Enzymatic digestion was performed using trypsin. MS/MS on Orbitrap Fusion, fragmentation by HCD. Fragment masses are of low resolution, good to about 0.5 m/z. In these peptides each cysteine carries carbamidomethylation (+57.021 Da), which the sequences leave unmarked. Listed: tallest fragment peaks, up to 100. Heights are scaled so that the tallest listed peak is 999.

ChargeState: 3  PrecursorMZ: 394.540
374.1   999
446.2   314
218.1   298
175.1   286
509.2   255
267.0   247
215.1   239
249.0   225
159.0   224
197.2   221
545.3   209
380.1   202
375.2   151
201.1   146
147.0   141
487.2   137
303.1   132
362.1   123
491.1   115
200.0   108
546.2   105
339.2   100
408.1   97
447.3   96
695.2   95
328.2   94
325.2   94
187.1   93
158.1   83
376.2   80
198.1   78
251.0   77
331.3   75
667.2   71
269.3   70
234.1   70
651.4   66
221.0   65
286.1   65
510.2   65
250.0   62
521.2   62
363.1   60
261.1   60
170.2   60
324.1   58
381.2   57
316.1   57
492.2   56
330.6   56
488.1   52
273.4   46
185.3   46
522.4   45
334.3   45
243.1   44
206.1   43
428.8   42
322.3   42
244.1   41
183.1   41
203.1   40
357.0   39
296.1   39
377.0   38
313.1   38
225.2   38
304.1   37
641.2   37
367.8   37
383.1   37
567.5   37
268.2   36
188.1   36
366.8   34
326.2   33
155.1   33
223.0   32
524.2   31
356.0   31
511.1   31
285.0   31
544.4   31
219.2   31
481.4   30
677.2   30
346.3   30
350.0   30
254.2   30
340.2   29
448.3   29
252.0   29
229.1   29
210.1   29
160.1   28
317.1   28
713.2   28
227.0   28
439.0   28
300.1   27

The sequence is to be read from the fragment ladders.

Precursor m/z 394.540, charge 3+, neutral mass 1180.598 Da.

y series, reading in from the C-terminus, initial value water plus a proton (19.018):
y1 175.1: +156.1 = R
y2 303.1: +128.0 = K/Q
y3 374.1: +71.0 = A
y4 487.2: +113.1 = L/I
MH+ exceeds the last y ion by 694.4, corresponding to a gap that this step does not resolve

With a proton (1.007) as the starting point, the b ladder from the N-terminus reads:
b2 267.0: +266.0 = a gap that may be E + H (this step gives no order)
b3 380.1: +113.1 = L/I
b4 509.2: +129.1 = E
b5 695.2: +186.0 = W

That gives <gap 266.0>LEWLA(K/Q)R; these steps do not settle the rest. L = Leu or Ile.

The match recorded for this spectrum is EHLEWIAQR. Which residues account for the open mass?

The gap of 266.0 is EH, calculated 266.102.
Whole peptide: calculated 1180.599 Da, measured 1180.598.

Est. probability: 0.99
Annotation: {"159.0": "imm(W)", "175.1": "y1", "249.0": "b2-H2O", "267.0": "b2", "303.1": "y2", "339.2": "b5-H2O^2", "362.1": "b3-H2O", "374.1": "y3", "375.2": "y3 iso1", "380.1": "b3", "381.2": "b3 iso1", "487.2": "y4", "488.1": "y4 iso1", "491.1": "b4-H2O", "509.2": "b4", "510.2": "b4 iso1", "695.2": "b5"}